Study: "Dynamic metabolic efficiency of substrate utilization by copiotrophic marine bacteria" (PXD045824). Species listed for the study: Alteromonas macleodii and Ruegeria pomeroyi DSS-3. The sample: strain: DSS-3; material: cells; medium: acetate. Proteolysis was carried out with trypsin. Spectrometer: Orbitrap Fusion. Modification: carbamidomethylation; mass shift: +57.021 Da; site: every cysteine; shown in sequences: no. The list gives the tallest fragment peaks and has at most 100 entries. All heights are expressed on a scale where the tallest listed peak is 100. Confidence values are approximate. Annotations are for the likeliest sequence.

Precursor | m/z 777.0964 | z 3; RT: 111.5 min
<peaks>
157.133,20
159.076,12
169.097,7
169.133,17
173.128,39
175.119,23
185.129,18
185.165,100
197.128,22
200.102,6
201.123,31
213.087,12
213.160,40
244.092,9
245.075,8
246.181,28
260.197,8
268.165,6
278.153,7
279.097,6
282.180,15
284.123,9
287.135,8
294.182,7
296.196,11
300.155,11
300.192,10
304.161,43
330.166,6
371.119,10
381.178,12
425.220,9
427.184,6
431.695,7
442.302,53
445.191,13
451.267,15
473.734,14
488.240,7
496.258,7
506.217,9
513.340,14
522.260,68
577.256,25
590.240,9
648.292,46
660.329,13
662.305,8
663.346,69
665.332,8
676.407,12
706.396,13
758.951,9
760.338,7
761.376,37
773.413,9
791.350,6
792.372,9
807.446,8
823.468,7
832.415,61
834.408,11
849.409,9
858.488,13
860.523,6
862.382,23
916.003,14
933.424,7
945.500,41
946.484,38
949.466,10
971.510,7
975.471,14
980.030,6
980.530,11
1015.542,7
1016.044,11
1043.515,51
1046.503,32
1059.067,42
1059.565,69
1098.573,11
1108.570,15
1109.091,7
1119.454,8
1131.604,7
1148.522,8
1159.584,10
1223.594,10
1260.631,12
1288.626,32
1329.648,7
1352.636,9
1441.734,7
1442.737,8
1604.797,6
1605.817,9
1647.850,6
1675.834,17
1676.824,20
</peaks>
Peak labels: y2 246.181; y3^2+ 173.128; y4 442.302; y5 513.340; y6 676.407; y8 860.523; y16^2+ 858.488; y17^2+ 916.003; y18^2+ 980.030; y19^2+ 1015.542; y20^2+ 1059.067; b2 213.160; b3 300.192; y18-NH3^2+ 971.510; b3-H2O 282.180; a2 185.165; internal-APV 268.165; internal-SAQ 287.135; internal-PVV 296.196; y18^2+ isotope 980.530; y19^2+ isotope 1016.044; y20^2+ isotope 1059.565
Top candidate: IVSAQDAETLDRVAAIYAPVVK
Probability: 0.99
Theoretical neutral mass: 2328.2689 Da
Organism: Ruegeria pomeroyi
Stretches of unproven order: I1-V2, A7-A14, A15-I16, V21-K22
Probable second peptide in the scan: SLEDYLAIAASDER [z=2] - y1 175.119; b2 201.123; y2 304.161; b3 330.166; b4 445.191; y4 506.217; y5 577.256; y6 648.292; y7 761.376; b7 792.372; y8 832.415; y9 945.500; y10 1108.570; y11 1223.594; y12 1352.636